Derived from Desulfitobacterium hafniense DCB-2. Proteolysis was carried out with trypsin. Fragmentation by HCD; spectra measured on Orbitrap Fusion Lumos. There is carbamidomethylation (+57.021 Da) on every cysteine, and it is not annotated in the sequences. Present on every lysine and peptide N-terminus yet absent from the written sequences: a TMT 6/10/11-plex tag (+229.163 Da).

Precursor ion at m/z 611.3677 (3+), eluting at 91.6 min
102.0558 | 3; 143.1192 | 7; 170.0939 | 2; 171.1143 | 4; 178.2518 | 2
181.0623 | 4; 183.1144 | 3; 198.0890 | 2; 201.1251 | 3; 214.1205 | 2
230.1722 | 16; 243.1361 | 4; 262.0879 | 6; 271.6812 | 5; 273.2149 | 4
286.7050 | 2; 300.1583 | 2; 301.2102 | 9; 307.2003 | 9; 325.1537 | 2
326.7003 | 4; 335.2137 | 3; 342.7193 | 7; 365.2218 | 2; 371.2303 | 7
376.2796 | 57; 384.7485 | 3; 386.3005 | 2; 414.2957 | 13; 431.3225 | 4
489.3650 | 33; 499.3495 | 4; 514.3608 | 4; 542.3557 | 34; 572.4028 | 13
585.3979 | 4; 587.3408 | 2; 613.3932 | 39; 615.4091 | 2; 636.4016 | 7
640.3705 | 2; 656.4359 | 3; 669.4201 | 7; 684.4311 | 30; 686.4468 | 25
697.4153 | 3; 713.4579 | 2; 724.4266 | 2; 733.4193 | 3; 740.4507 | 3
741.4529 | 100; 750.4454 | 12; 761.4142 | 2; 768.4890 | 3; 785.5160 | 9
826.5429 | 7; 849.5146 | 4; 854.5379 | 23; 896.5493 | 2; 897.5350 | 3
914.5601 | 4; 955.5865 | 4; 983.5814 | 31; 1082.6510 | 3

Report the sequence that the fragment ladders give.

With m/z 611.3677 and charge 3+, the precursor has a neutral mass of 1831.081 Da.

y series, reading in from the C-terminus, initial value water plus a proton (19.018):
y1 376.2796: +357.2618 = K(+229.16)
y2 489.3650: +113.0854 = L/I
y3 636.4016: +147.0366 = M(+15.99)
y4 750.4454: +114.0438 = N
y5 849.5146: +99.0692 = V
Last y ion to MH+: 982.57 = a gap of unknown composition

Stepping through the b ions from the N-terminus, beginning from a proton (1.007):
b1 301.2102: +300.2029 = A with the terminal +229.16
b2 414.2957: +113.0855 = L/I
b3 542.3557: +128.0600 = Q
b4 613.3932: +71.0375 = A
b5 684.4311: +71.0379 = A
b6 741.4529: +57.0218 = G
b7 854.5379: +113.0850 = L/I
b8 983.5814: +129.0435 = E
b9 1082.6510: +99.0696 = V

ALQAAGLEVNM(+15.99)IK, calculated mass 1831.064 Da, is the peptide that was matched. Note that the steps do not separate L from I.

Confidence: confident, 99%
Assignments: 102.06 is immonium E | 143.12 is int(GL-CO) | 171.11 is int(GL) | 214.12 is int(VN) | 230.17 is intact tag | 243.14 is int(LE) | 262.09 is int(NM(+15.99)) | 273.21 is a1 | 300.16 is int(GLE) | 301.21 is b1 | 376.28 is y1 | 386.30 is a2 | 414.30 is b2 | 489.37 is y2 | 514.36 is a3 | 542.36 is b3 | 572.40 is y3-CH4SO | 585.40 is a4 | 613.39 is b4 | 636.40 is y3 | 656.44 is a5 | 684.43 is b5 | 686.45 is y4-CH4SO | 713.46 is a6 | 724.43 is b6-NH3 | 733.42 is y4-NH3 | 741.45 is b6 | 750.45 is y4 | 785.52 is y5-CH4SO | 826.54 is a7 | 849.51 is y5 | 854.54 is b7 | 914.56 is y6-CH4SO | 955.59 is a8 | 983.58 is b8 | 1082.65 is b9